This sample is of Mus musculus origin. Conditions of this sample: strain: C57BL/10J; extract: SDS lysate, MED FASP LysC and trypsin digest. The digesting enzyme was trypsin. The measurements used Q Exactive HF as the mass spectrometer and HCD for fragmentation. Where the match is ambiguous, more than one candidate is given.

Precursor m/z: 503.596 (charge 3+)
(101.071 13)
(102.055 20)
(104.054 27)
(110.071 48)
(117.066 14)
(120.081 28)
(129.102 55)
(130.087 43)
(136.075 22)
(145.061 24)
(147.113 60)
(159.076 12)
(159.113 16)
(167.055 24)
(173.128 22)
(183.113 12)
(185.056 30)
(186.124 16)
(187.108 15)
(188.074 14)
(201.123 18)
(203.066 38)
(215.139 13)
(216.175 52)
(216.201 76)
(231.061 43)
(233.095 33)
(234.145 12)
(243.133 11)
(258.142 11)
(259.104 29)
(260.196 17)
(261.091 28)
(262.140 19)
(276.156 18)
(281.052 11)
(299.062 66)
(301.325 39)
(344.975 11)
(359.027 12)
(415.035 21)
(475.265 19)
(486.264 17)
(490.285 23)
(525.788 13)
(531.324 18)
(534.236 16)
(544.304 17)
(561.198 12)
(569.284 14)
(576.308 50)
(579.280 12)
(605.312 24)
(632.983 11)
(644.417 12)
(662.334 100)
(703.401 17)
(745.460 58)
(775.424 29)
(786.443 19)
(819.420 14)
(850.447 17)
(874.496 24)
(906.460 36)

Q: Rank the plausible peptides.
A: SGNVTTVM(ox)ETIGRK (99%)

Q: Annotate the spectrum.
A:
m/z 102.055: imm(E)
m/z 104.054: imm(M)
m/z 117.066: a2
m/z 129.102: y1-H2O
m/z 130.087: y1-NH3
m/z 145.061: b2
m/z 147.113: y1
m/z 259.104: b3
m/z 475.265: y8++
m/z 525.788: y9++
m/z 576.308: y10++
m/z 786.443: y7-CH4SO
m/z 850.447: y7

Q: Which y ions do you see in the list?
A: y1, y7, y8, y9 and y10.

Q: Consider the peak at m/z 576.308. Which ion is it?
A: The peak at m/z 576.308 comes from y10++, that is, the last 10 residues (TTVMETIGRK), charge 2+.

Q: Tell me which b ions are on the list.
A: b2 and b3.

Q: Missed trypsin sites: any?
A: 1; cleavage was missed after R13.